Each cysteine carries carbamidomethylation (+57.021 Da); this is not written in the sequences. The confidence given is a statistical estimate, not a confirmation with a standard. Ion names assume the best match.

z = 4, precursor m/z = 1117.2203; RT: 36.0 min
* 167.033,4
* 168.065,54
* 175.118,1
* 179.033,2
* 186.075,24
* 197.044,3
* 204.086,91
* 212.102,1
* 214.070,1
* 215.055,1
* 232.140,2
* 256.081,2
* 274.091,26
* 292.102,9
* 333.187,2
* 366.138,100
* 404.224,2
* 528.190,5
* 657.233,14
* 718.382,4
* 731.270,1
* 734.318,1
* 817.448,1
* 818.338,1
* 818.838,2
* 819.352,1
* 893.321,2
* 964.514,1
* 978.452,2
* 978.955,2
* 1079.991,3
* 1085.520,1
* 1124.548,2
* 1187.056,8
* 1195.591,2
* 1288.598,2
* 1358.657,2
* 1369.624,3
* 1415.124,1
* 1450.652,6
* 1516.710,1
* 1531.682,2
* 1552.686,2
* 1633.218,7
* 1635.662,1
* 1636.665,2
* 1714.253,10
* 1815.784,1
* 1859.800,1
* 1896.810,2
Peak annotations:
175.118  y1+
232.140  y2+
333.187  y3+
404.224  y4+
718.382  y7+
817.448  y8+
964.514  y9+
1124.548  y10+
1195.591  y11+
1358.657  y12+
1516.710  y14+
978.452  y18++
168.065  ox HexNAc-2H2O
186.075  ox HexNAc-H2O
204.086  ox HexNAc
366.138  ox HexHexNAc
528.190  ox Hex2HexNAc
1085.520  Y0++
1187.056  Y1++
1288.598  Y2++
1369.624  Y3++
1450.652  Y4++
1531.682  Y5++
212.102  internal PN
978.955  y18++ isotope
Putative peptide: ITPNNNGTYACFVSNLATGR carrying about 2296 Da of N-glycan of unsettled composition (0.90)

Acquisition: The enzyme used for digestion was trypsin. These are HCD spectra.